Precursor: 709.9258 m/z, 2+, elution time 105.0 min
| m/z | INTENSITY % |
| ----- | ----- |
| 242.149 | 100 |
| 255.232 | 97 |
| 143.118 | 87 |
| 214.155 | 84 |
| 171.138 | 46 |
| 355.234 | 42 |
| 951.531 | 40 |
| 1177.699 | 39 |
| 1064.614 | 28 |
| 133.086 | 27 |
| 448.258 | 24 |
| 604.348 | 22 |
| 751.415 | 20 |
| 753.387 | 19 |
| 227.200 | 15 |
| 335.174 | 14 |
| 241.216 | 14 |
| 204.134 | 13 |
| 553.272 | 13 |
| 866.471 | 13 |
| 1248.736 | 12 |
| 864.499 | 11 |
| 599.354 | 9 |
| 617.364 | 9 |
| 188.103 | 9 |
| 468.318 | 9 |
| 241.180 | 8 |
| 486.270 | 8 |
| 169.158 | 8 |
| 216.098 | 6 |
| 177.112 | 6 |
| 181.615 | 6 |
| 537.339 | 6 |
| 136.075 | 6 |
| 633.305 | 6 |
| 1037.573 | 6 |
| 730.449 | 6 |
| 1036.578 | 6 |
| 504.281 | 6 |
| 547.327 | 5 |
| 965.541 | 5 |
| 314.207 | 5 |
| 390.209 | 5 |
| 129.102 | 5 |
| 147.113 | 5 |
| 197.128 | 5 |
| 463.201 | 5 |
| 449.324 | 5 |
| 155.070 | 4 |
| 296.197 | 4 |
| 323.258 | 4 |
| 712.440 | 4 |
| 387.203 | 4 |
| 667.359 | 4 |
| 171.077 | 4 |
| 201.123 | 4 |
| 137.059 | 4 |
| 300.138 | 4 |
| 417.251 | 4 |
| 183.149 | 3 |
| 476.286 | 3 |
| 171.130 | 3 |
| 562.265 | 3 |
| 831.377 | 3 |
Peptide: (cam)-LALLSLFGVLMGK (high)
Modified residues: carbamidomethylation on the N-terminus; Share of listed intensity explained: 58%; Backbone bonds with an ion: 12 of 12; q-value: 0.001; Species: Drosophila melanogaster; Measured neutral mass: 1417.837 Da; Order not fixed by the main ion series: none
Annotated peaks: b2 at 242.149; a1 at 143.118; a2 at 214.155; b3 at 355.234; y9 at 951.531; y11 at 1177.699; y10 at 1064.614; y4 at 448.258; y6 at 604.348; y7 at 751.415; y3 at 335.174; y2 at 204.134; y12 at 1248.736; y8 at 864.499; b4 at 468.318; b5-H2O at 537.339; y5 at 547.327; LLS internal at 314.207; y1-H2O at 129.102; y1 at 147.113; LLS-H2O internal at 296.197; LS internal at 201.123; LFGV internal at 417.251

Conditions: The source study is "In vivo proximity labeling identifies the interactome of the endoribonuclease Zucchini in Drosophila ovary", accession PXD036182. Species: Drosophila melanogaster. The sample: material: ovary; genotype: transgenic Zucchini-TurboID; treatment: bait: Zucchini-TurboID; extract: streptavidin-enriched biotinylated peptides. Digestion of the proteins employed trypsin. Setup: Orbitrap Eclipse, HCD.